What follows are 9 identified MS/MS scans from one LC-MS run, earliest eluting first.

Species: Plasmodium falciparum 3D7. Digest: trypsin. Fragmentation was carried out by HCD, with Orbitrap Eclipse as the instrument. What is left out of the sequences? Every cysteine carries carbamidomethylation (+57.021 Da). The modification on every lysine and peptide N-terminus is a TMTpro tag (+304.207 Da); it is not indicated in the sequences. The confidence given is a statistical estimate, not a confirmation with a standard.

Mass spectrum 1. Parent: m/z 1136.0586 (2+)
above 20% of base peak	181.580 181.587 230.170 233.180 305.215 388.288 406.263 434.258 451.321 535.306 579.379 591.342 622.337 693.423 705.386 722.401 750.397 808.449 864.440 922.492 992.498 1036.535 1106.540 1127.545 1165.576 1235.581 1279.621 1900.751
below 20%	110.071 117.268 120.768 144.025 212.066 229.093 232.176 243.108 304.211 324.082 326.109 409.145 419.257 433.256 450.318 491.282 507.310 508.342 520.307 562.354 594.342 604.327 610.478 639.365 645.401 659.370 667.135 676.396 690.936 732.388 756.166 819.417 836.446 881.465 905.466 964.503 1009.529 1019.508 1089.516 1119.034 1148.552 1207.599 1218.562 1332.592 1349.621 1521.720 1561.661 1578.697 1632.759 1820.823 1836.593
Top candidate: ETSQNQNENNDNQK (99%)
Mods: only the fixed ones
Monoisotopic mass: 2270.1020 Da
Bond coverage: 13 of 13
Organism: Plasmodium falciparum
Measured neutral mass: 2270.103 Da
Assignments:
- 451.32: y1
- 579.38: y2
- 693.42: y3
- 808.45: y4
- 922.49: y5
- 1036.54: y6
- 1165.58: y7
- 1279.62: y8
- 1521.72: y10
- 434.26: b1
- 535.31: b2
- 622.34: b3
- 750.40: b4
- 864.44: b5
- 992.50: b6
- 1106.54: b7
- 1235.58: b8
- 1349.62: b9
- 1578.70: b11
- 562.35: y2-NH3
- 676.40: y3-NH3
- 905.47: y5-NH3
- 1019.51: y6-NH3
- 1148.55: y7-NH3
- 1632.76: y11-NH3
- 604.33: b3-H2O
- 732.39: b4-H2O
- 1089.52: b7-NH3
- 1218.56: b8-NH3
- 1332.59: b9-NH3
- 1561.66: b11-NH3
- 406.26: a1
- 507.31: a2
- 594.34: a3
- 722.40: a4
- 836.45: a5
- 964.50: a6
- 1127.55: parent-NH3 2+
- 229.09: int NN
- 243.11: int QN
- 305.22: cleaved tag

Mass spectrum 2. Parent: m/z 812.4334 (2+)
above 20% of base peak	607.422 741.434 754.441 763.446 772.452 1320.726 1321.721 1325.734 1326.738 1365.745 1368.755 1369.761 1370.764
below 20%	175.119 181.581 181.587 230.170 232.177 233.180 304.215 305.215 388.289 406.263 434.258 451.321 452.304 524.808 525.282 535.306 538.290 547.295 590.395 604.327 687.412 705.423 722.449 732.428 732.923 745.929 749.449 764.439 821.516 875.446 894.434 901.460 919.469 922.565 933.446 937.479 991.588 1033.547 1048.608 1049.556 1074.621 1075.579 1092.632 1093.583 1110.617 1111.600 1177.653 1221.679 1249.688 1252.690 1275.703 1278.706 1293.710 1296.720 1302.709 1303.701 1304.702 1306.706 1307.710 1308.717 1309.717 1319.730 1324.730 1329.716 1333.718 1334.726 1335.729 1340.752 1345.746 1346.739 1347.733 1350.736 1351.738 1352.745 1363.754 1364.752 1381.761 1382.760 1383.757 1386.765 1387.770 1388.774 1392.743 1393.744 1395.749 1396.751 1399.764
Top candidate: ETS[Phospho]TVDRK (98%)
Mods: phosphorylation on S3
Monoisotopic mass: 1622.8526 Da
Bond coverage: 7 of 7
Organism: Plasmodium falciparum
Measured neutral mass: 1622.852 Da
Assignments:
- 451.32: y1
- 607.42: y2
- 722.45: y3
- 821.52: y4
- 922.57: y5
- 434.26: b1
- 535.31: b2
- 590.40: y2-NH3
- 705.42: y3-NH3
- 991.59: y6-H3PO4
- 1092.63: y7-H3PO4
- 604.33: b3-H3PO4
- 919.47: b6-H3PO4
- 1075.58: b7-H3PO4
- 538.29: b7-H3PO4 2+
- 406.26: a1
- 763.45: parent-H3PO4 2+
- 305.22: cleaved tag

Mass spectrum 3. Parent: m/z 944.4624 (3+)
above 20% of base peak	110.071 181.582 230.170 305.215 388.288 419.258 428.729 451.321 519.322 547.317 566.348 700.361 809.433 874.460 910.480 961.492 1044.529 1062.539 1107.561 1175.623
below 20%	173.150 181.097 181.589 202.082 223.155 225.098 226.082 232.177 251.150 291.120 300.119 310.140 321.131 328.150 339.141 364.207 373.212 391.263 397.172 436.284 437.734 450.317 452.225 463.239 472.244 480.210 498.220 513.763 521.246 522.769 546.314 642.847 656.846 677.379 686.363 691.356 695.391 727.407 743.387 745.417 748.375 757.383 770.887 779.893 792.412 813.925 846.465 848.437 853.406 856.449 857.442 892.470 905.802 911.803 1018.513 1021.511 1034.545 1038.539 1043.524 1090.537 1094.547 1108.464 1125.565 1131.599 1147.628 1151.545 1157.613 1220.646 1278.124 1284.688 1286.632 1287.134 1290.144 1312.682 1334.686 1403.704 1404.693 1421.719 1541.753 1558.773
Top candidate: NQPTESTLHSNLS[Phospho]QTNEDK (99%)
Mods: phosphorylation on S13
Monoisotopic mass: 2830.3631 Da
Bond coverage: 17 of 18
Organism: Plasmodium falciparum
Measured neutral mass: 2830.365 Da
Assignments:
- 451.32: y1
- 566.35: y2
- 695.39: y3
- 809.43: y4
- 910.48: y5
- 1038.54: y6
- 419.26: b1
- 547.32: b2
- 745.42: b4
- 874.46: b5
- 961.49: b6
- 1062.54: b7
- 1175.62: b8
- 1312.68: b9
- 656.85: b9 2+
- 700.36: b10 2+
- 757.38: b11 2+
- 813.93: b12 2+
- 677.38: y3-H2O
- 792.41: y4-NH3
- 892.47: y5-H2O
- 1021.51: y6-NH3
- 1107.56: y7-H3PO4
- 1220.65: y8-H3PO4
- 1334.69: y9-H3PO4
- 1421.72: y10-H3PO4
- 1558.77: y11-H3PO4
- 779.89: y11-H3PO4 2+
- 727.41: b4-H2O
- 856.45: b5-H2O
- 1044.53: b7-H2O
- 1157.61: b8-H2O
- 691.36: b10-H2O 2+
- 748.38: b11-H2O 2+
- 848.44: b13-H3PO4 2+
- 391.26: a1
- 519.32: a2
- 846.47: a5
- 1034.55: a7
- 1147.63: a8
- 1284.69: a9
- 911.80: parent-H3PO4 3+
- 202.08: int SN
- 223.16: int LH-CO
- 225.10: int HS
- 251.15: int LH
- 310.14: int PTE-H2O
- 321.13: int HSN-H2O
- 328.15: int PTE
- 339.14: int HSN
- 452.23: int LHSN
- 110.07: imm(H)
- 305.22: cleaved tag

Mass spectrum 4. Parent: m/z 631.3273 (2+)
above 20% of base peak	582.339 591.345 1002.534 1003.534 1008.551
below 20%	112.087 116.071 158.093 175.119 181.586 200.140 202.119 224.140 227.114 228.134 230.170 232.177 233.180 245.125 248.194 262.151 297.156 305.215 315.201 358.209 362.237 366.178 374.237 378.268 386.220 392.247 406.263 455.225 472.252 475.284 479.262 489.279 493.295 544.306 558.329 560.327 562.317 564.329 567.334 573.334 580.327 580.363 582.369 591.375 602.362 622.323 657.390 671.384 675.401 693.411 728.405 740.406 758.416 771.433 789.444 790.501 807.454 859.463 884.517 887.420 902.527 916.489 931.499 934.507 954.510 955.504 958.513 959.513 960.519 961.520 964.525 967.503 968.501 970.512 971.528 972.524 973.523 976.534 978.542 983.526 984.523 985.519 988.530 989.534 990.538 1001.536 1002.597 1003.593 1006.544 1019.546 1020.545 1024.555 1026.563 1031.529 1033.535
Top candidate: TSS[Phospho]LNLSR (95%)
Mods: phosphorylation on S3
Monoisotopic mass: 1260.6400 Da
Bond coverage: 7 of 7
Organism: Plasmodium falciparum
Measured neutral mass: 1260.640 Da
Assignments:
- 175.12: y1
- 262.15: y2
- 489.28: y4
- 602.36: y5
- 406.26: b1
- 493.30: b2
- 887.42: b5
- 158.09: y1-NH3
- 245.13: y2-NH3
- 358.21: y3-NH3
- 472.25: y4-NH3
- 671.38: y6-H3PO4
- 758.42: y7-H3PO4
- 475.28: b2-H2O
- 562.32: b3-H3PO4
- 675.40: b4-H3PO4
- 789.44: b5-H3PO4
- 902.53: b6-H3PO4
- 378.27: a1
- 582.34: parent-H3PO4 2+
- 622.32: parent-H2O 2+
- 112.09: imm(R-NH3)
- 305.22: cleaved tag

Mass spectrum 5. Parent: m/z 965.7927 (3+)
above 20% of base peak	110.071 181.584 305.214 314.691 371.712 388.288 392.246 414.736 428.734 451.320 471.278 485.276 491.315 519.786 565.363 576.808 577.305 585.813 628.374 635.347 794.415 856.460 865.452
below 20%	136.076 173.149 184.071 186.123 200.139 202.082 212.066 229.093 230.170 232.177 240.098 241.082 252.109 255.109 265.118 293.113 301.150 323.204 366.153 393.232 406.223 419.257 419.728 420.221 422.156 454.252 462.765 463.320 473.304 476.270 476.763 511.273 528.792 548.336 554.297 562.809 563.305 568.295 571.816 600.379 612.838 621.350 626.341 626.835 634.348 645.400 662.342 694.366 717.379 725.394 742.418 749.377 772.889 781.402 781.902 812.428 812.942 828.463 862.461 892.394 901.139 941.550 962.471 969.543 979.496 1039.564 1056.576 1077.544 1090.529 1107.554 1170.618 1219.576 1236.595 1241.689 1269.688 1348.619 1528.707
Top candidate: SVHNNISNVYEEQNAS[Phospho]CNK (99%)
Mods: phosphorylation on S16
Monoisotopic mass: 2894.3515 Da
Bond coverage: 14 of 18
Organism: Plasmodium falciparum
Measured neutral mass: 2894.356 Da
Assignments:
- 451.32: y1
- 565.36: y2
- 725.39: y3
- 892.39: y4
- 392.25: b1
- 491.32: b2
- 628.37: b3
- 314.69: b3 2+
- 742.42: b4
- 371.71: b4 2+
- 856.46: b5
- 428.73: b5 2+
- 969.54: b6
- 485.28: b6 2+
- 1056.58: b7
- 528.79: b7 2+
- 1170.62: b8
- 585.81: b8 2+
- 1269.69: b9
- 635.35: b9 2+
- 781.40: b11 2+
- 548.34: y2-NH3
- 794.42: y4-H3PO4
- 865.45: y5-H3PO4
- 979.50: y6-H3PO4
- 1107.55: y7-H3PO4
- 1236.60: y8-H3PO4
- 1528.71: y10-H3PO4
- 473.30: b2-H2O
- 419.73: b5-H2O 2+
- 420.22: b5-NH3 2+
- 476.27: b6-H2O 2+
- 476.76: b6-NH3 2+
- 519.79: b7-H2O 2+
- 576.81: b8-H2O 2+
- 577.31: b8-NH3 2+
- 626.34: b9-H2O 2+
- 626.84: b9-NH3 2+
- 772.89: b11-NH3 2+
- 463.32: a2
- 600.38: a3
- 828.46: a5
- 941.55: a6
- 1241.69: a9
- 184.07: int SN-H2O
- 202.08: int SN
- 229.09: int NN
- 252.11: int HN
- 265.12: int YE-CO
- 293.11: int YE
- 301.15: int SNV
- 366.15: int HNN
- 422.16: int YEE
- 110.07: imm(H)
- 136.08: imm(Y)
- 305.21: cleaved tag
- 781.90: b11 2+ iso1

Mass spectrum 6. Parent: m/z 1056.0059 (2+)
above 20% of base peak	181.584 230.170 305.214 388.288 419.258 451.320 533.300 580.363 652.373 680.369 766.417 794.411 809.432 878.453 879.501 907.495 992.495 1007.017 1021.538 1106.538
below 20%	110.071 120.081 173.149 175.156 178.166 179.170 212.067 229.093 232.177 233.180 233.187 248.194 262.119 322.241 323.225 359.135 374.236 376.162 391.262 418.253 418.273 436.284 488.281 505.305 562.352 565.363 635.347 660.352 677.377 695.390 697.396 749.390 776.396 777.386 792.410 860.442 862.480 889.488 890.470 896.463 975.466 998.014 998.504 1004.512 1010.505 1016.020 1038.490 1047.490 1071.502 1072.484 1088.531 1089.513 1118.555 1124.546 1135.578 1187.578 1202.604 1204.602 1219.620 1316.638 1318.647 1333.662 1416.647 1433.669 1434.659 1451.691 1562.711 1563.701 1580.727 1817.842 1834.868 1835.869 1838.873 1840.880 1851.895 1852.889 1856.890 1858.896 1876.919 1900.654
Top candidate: NNFNINNS[Phospho]NDEK (99%)
Mods: phosphorylation on S8
Monoisotopic mass: 2109.9978 Da
Bond coverage: 11 of 11
Organism: Plasmodium falciparum
Measured neutral mass: 2109.997 Da
Assignments:
- 451.32: y1
- 580.36: y2
- 695.39: y3
- 809.43: y4
- 419.26: b1
- 533.30: b2
- 680.37: b3
- 794.41: b4
- 907.50: b5
- 1021.54: b6
- 1135.58: b7
- 562.35: y2-H2O
- 677.38: y3-H2O
- 792.41: y4-NH3
- 878.45: y5-H3PO4
- 992.50: y6-H3PO4
- 1106.54: y7-H3PO4
- 1219.62: y8-H3PO4
- 1333.66: y9-H3PO4
- 776.40: b4-H2O
- 777.39: b4-NH3
- 889.49: b5-H2O
- 890.47: b5-NH3
- 1004.51: b6-NH3
- 1118.56: b7-NH3
- 1204.60: b8-H3PO4
- 1318.65: b9-H3PO4
- 1433.67: b10-H3PO4
- 1562.71: b11-H3PO4
- 391.26: a1
- 505.31: a2
- 652.37: a3
- 766.42: a4
- 879.50: a5
- 1007.02: parent-H3PO4 2+
- 1047.49: parent-NH3 2+
- 229.09: int NN
- 262.12: int NF
- 376.16: int NFN
- 120.08: imm(F)
- 305.21: cleaved tag
- 1563.70: b11-H3PO4 iso1

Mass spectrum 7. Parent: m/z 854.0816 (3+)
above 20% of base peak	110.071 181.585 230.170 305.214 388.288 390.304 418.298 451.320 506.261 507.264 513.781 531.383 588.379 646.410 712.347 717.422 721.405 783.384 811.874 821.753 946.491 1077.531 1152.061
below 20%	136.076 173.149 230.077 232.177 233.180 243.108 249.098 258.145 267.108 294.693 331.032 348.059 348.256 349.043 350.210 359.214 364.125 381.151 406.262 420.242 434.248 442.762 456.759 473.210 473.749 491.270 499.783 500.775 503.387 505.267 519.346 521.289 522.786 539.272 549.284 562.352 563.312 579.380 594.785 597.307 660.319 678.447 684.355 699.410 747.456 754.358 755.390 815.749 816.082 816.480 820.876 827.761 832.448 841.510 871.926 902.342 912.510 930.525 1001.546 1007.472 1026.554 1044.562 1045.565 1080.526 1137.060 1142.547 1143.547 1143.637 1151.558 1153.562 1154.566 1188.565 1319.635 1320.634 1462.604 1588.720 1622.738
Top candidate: IIDTS[Phospho]NNVNQMNDEHK (95%)
Mods: phosphorylation on S5
Monoisotopic mass: 2559.2286 Da
Bond coverage: 12 of 15
Organism: Plasmodium falciparum
Measured neutral mass: 2559.223 Da
Assignments:
- 451.32: y1
- 588.38: y2
- 294.69: y2 2+
- 717.42: y3
- 359.21: y3 2+
- 832.45: y4
- 946.49: y5
- 473.75: y5 2+
- 1077.53: y6
- 539.27: y6 2+
- 1319.64: y8
- 660.32: y8 2+
- 418.30: b1
- 531.38: b2
- 646.41: b3
- 747.46: b4
- 1142.55: b7
- 699.41: y3-H2O
- 350.21: y3-H2O 2+
- 1188.57: y7-NH3
- 594.79: y7-NH3 2+
- 816.48: b5-H3PO4
- 930.53: b6-H3PO4
- 1044.56: b7-H3PO4
- 1143.64: b8-H3PO4
- 390.30: a1
- 503.39: a2
- 110.07: imm(H)
- 305.21: cleaved tag
- 1045.57: b7-H3PO4 iso1
- 1320.63: y8 iso1

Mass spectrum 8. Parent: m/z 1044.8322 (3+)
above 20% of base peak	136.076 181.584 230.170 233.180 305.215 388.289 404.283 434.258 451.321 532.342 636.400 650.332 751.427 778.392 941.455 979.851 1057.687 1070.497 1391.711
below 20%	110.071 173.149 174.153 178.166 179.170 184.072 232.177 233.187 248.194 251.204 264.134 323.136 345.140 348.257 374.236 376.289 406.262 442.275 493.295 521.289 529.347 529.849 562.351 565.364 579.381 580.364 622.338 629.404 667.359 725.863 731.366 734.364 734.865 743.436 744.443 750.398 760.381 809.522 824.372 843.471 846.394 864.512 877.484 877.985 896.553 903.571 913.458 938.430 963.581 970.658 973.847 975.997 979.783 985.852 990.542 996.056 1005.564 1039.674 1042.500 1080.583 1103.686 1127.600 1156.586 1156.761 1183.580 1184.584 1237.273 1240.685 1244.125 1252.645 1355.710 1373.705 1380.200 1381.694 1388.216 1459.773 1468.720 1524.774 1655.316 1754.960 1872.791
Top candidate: ESEQYEIS[Phospho]S[Phospho]ENDTVSSKK (95%)
Mods: phosphorylation on S8 and phosphorylation on S9
Monoisotopic mass: 3131.4770 Da
Bond coverage: 12 of 17
Organism: Plasmodium falciparum
Measured neutral mass: 3131.475 Da
Assignments:
- 451.32: y1
- 970.66: y3
- 1057.69: y4
- 529.35: y4 2+
- 1156.76: y5
- 629.40: y6 2+
- 434.26: b1
- 521.29: b2
- 650.33: b3
- 778.39: b4
- 941.46: b5
- 1070.50: b6
- 1183.58: b7
- 1039.67: y4-H2O
- 760.38: b4-H2O
- 406.26: a1
- 493.30: a2
- 622.34: a3
- 750.40: a4
- 913.46: a5
- 1042.50: a6
- 345.14: int SEQ
- 136.08: imm(Y)
- 305.22: cleaved tag
- 529.85: y4 2+ iso1
- 1184.58: b7 iso1

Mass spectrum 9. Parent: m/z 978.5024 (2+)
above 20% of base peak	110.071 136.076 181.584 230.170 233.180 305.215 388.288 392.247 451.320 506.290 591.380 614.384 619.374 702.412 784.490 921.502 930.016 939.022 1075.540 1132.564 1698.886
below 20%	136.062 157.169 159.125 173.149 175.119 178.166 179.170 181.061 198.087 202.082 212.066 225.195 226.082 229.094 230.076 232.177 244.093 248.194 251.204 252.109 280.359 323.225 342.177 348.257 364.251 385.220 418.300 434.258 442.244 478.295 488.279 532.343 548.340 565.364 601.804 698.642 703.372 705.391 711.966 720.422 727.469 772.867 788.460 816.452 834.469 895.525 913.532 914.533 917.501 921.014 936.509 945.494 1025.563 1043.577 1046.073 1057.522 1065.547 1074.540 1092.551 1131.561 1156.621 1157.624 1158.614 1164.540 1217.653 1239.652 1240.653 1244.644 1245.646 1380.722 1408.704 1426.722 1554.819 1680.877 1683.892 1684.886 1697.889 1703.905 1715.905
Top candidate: SNLT[Phospho]NEEGLYK (99%)
Mods: phosphorylation on T4
Monoisotopic mass: 1954.9898 Da
Bond coverage: 9 of 10
Organism: Plasmodium falciparum
Measured neutral mass: 1954.990 Da
Assignments:
- 451.32: y1
- 614.38: y2
- 727.47: y3
- 784.49: y4
- 913.53: y5
- 1156.62: y7
- 392.25: b1
- 506.29: b2
- 619.37: b3
- 895.53: y5-H2O
- 1239.65: y8-H3PO4
- 488.28: b2-H2O
- 702.41: b4-H3PO4
- 816.45: b5-H3PO4
- 945.49: b6-H3PO4
- 1074.54: b7-H3PO4
- 1131.56: b8-H3PO4
- 1244.64: b9-H3PO4
- 364.25: a1
- 478.30: a2
- 591.38: a3
- 136.08: imm(Y)
- 305.22: cleaved tag
- 1245.65: b9-H3PO4 iso1